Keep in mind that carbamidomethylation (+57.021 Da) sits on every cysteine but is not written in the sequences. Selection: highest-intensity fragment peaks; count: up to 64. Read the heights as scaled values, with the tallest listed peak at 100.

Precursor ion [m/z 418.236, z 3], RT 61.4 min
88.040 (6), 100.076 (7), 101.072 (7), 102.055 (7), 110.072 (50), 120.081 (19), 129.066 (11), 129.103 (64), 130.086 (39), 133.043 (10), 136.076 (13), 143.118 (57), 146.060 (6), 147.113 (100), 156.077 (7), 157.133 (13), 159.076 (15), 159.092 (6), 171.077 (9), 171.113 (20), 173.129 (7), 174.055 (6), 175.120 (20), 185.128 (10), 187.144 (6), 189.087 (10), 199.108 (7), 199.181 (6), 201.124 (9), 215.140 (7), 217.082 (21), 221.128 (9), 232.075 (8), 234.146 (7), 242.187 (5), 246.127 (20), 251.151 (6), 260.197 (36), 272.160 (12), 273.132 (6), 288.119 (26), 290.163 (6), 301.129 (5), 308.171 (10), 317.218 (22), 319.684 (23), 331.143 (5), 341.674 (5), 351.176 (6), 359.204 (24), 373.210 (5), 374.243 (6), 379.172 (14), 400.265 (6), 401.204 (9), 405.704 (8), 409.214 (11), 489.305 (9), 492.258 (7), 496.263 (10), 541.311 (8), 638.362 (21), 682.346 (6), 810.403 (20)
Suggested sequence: TDALLTPGSHIK
Match confidence: 0.99
PTMs: none
Formula: C55H93N15O18
Calculated mass: 1251.6823 Da
Precursor neutral mass: 1251.686 Da
Matched peaks:
88.040 6 imm D
100.076 7 ?
101.072 7 ?
102.055 7 ?
110.072 50 imm H
120.081 19 ?
129.066 11 ?
129.103 64 y1-18
130.086 39 y1-17
133.043 10 ?
136.076 13 ?
143.118 57 ?
146.060 6 ?
147.113 100 y1
156.077 7 ?
157.133 13 ?
159.076 15 ?
159.092 6 ?
171.077 9 ?
171.113 20 ?
173.129 7 ?
174.055 6 ?
175.120 20 ?
185.128 10 ?
187.144 6 ?
189.087 10 a2
199.108 7 ?
199.181 6 ?
201.124 9 ?
215.140 7 ?
217.082 21 b2
221.128 9 ?
232.075 8 ?
234.146 7 ?
242.187 5 y2-18
246.127 20 ?
251.151 6 ?
260.197 36 y2
272.160 12 ?
273.132 6 ?
288.119 26 b3
290.163 6 ?
301.129 5 ?
308.171 10 ?
317.218 22 ?
319.684 23 y6^2+
331.143 5 ?
341.674 5 ?
351.176 6 ?
359.204 24 ?
373.210 5 a4
374.243 6 ?
379.172 14 int(PGSH)
400.265 6 ?
401.204 9 b4
405.704 8 ?
409.214 11 ?
489.305 9 ?
492.258 7 int(PGSHI)
496.263 10 ?
541.311 8 y5
638.362 21 y6
682.346 6 ?
810.403 20 ?
Apparently also in the isolation window: VACIGAWHPSR, 3+, precursor 418.55. Ions: b2 (171.113), y1 (175.120), b3 (331.143), y3 (359.204), y4 (496.263), y5 (682.346), y7 (810.403)

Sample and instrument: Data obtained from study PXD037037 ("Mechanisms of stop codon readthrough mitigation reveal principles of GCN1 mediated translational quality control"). Species in the dataset: Caenorhabditis elegans and Homo sapiens. The protease used was trypsin. Acquired on Q Exactive HF with HCD.